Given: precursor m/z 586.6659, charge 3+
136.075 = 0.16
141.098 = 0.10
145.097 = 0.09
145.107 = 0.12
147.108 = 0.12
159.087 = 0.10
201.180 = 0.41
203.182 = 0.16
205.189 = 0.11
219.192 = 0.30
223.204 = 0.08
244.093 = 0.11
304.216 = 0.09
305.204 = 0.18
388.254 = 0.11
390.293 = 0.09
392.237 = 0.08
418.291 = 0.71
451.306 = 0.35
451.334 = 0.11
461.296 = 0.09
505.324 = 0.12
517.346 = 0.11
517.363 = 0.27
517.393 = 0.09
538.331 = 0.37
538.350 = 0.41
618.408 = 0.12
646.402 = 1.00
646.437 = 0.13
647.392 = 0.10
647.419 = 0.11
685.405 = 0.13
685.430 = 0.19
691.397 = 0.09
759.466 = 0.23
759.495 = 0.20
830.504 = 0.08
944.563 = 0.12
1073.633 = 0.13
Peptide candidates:
1. [+304.2054]-LVELANEFSK[+304.2054] 0.99
Intensity explained: 42% | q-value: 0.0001 | Residues the ladder does not order: A5-N6, S9-K10
Assignments: 646.402 = b3, 418.291 = b1, 538.350 = y2, 517.363 = b2, 759.495 = b4, 685.430 = y3, 1073.633 = b7, 618.408 = a3, 944.563 = b6, 244.093 = int(NE)

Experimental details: This sample is of Arachis hypogaea origin. Experimental condition: run type: fraction series; material: shell; extract: high-pH reversed-phase peptide fraction; itraq channels: mixed treatment conditions. Digest: trypsin. Measurements were performed with TripleTOF 5600 as the instrument.